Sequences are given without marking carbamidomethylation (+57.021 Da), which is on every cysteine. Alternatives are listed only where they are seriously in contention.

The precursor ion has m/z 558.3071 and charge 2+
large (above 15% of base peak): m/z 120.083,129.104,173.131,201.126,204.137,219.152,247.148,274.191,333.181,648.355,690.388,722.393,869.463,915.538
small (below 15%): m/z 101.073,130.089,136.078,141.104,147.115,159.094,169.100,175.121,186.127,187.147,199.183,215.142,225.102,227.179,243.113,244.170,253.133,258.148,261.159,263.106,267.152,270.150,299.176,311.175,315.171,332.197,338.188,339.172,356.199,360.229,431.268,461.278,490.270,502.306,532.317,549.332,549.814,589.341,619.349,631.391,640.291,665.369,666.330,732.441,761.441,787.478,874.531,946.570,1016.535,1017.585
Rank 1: VFFGYAAGVGK
Confidence: high, 99%
Modifications: none | Molecular formula: C55H78N12O13 | Theoretical neutral mass: 1114.5811 Da | Explained intensity: 48% | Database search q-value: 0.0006 | Precursor neutral mass: 1114.600 Da | Residues whose order the peaks leave open: G8-V9
Explained peaks: 120.083 [imm(F)] | 129.104 [y1-H2O+] | 130.089 [y1-NH3+] | 136.078 [imm(Y)] | 147.115 [y1+] | 186.127 [y2-H2O+] | 204.137 [y2+] | 219.152 [a2+] | 247.148 [b2+] | 299.176 [AAGV internal] | 360.229 [y4+] | 431.268 [y5+] | 502.306 [y6+] | 665.369 [y7+] | 722.393 [y8+] | 869.463 [y9+] | 1016.535 [y10+]

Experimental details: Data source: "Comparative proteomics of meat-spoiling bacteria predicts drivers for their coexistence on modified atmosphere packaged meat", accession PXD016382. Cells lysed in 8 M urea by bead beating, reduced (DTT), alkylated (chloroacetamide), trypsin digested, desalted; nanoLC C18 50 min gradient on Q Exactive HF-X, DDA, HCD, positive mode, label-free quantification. Sample conditions: material: bacterial cells; medium: meat simulation medium; time: exponential growth phase. Proteins were cut into peptides with trypsin. Fragmentation by HCD; spectra measured on Q Exactive HF-X.